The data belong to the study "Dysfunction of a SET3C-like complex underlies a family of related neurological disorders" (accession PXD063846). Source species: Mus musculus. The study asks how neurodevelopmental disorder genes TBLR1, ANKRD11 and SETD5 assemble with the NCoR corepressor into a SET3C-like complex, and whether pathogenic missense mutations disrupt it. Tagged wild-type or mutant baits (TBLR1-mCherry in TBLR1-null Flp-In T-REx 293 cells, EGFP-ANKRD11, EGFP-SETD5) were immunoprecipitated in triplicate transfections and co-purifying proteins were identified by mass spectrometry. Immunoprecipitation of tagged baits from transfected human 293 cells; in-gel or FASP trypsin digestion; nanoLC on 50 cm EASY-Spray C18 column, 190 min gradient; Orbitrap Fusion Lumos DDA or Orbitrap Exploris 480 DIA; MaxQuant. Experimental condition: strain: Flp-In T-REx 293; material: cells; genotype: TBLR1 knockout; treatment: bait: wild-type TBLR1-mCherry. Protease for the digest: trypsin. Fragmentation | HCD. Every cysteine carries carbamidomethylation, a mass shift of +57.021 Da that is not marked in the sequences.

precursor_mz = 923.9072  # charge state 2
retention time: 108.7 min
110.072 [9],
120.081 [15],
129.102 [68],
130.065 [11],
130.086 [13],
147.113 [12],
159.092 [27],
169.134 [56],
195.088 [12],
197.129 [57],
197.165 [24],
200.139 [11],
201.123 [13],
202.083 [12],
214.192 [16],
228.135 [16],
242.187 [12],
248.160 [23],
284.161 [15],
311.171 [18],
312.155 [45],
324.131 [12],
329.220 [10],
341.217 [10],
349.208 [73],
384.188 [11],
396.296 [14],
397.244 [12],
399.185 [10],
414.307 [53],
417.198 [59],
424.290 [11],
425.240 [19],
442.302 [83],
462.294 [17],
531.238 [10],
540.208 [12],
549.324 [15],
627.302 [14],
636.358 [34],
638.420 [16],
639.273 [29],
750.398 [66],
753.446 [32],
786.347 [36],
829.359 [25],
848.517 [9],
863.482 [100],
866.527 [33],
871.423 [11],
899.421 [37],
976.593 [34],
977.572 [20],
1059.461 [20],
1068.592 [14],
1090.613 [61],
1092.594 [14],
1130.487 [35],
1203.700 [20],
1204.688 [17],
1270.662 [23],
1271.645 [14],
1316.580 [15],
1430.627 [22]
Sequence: GHESEVFICAWNPVSD [99%]
Precursor error: +0.4 ppm | Share of listed intensity explained: 24% | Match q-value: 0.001 | Order taken from the database: G1-H2, S4-E5, P13-D16
What each peak is: Imm-H (110.07), Imm-F (120.08), Imm-W (159.09), b2 (195.09), internal PVS (284.16), internal NPV (311.17), b3 (324.13), y4-H2O (399.19), y4 (417.20), y5 (531.24), b5 (540.21), b6 (639.27), b7 (786.35), b8 (899.42), b9 (1059.46), b10 (1130.49), b11 (1316.58), b12 (1430.63)